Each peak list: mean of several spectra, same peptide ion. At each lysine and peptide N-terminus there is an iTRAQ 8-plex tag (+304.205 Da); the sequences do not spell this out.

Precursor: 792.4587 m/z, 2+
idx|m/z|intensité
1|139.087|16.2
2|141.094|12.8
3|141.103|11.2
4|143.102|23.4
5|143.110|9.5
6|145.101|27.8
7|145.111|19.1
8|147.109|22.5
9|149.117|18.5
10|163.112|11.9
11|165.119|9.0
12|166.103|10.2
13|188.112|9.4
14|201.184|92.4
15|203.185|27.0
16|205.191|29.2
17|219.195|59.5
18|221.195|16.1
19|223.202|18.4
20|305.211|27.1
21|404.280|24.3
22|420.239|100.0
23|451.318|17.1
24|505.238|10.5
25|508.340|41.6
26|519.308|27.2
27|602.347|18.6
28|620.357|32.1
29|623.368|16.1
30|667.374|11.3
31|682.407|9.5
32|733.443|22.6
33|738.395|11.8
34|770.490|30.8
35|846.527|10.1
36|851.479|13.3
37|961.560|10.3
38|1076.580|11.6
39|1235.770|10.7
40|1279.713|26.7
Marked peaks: 451.318 (y1), 508.340 (y2), 623.368 (y3), 738.395 (y4), 851.479 (y5), 420.239 (b1), 519.308 (b2), 620.357 (b3), 733.443 (b4), 846.527 (b5), 961.560 (b6), 1076.580 (b7), 602.347 (b3-H2O), 305.211 (whole tag)
Peptide call: DVTIIDDGK
Estimated confidence: 99%
Modifications: only the fixed ones | Elemental formula: C55[13C]14H118N16[15N]2O23 | Calculated monoisotopic mass: 1582.9028 Da | Matched intensity: 39% | Cleavages seen: 8 of 8 | Taxon: Escherichia coli

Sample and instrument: Sample origin: Escherichia coli. Precursors were fragmented using HCD.